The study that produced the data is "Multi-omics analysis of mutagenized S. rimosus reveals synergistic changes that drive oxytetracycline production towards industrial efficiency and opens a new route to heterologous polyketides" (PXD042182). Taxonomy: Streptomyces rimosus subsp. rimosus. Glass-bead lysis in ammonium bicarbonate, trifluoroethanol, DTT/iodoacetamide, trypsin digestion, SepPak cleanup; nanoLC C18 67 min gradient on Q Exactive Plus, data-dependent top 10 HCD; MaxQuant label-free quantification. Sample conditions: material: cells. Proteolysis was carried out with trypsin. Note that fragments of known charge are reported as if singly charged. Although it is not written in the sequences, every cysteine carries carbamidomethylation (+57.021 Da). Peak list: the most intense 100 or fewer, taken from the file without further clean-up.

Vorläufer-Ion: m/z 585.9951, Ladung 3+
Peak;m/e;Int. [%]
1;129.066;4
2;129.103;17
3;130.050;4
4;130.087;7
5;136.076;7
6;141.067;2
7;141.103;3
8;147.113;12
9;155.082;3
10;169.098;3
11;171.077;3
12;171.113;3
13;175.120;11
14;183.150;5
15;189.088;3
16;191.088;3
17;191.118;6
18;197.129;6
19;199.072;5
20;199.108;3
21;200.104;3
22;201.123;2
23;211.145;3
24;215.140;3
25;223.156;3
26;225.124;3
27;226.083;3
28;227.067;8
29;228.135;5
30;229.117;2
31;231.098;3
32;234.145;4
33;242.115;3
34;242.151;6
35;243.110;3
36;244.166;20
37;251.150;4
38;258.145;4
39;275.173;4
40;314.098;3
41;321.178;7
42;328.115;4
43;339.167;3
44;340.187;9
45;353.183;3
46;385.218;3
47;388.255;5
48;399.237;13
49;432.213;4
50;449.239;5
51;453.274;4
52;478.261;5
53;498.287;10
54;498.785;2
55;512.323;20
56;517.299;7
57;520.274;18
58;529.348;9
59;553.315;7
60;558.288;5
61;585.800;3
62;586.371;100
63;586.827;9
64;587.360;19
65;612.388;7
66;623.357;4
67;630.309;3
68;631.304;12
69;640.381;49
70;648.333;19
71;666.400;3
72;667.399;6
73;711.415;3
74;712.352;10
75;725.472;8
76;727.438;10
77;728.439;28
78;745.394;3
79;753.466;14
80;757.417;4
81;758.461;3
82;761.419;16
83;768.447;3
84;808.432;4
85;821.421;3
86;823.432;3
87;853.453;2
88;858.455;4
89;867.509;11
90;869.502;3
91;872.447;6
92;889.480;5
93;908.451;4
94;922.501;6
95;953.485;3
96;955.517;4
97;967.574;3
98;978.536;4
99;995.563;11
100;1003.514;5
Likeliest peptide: RLELQLNQLQAQSSK [confident, 99%]
Calculated monoisotopic mass: 1754.9639 Da; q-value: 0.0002; Source protein: PspA/IM30 family protein (SRIMR7_30185, A0ABY3ZD84); Protein positions: 53-67; Order taken from the database: R1-E3
Fragment matches: 129.103 [y1-H2O], 130.087 [y1-NH3], 147.113 [y1], 191.118 [b3-H2O 2+], 200.104 [int. QA], 225.124 [y4 2+], 228.135 [int. LN], 234.145 [y2], 242.151 [int. LQ], 243.110 [int. NQ], 321.178 [y3], 399.237 [b3], 432.213 [y4-NH3], 449.239 [y4], 498.287 [b8 2+], 498.785 [b8 2+ isotope], 512.323 [b4], 520.274 [y5], 612.388 [a5], 623.357 [b5-NH3], 631.304 [y6-NH3], 640.381 [b5], 648.333 [y6], 725.472 [a6], 753.466 [b6], 761.419 [y7], 867.509 [b7], 872.447 [y8-NH3], 889.480 [y8], 967.574 [a8], 978.536 [b8-NH3], 995.563 [b8], 1003.514 [y9]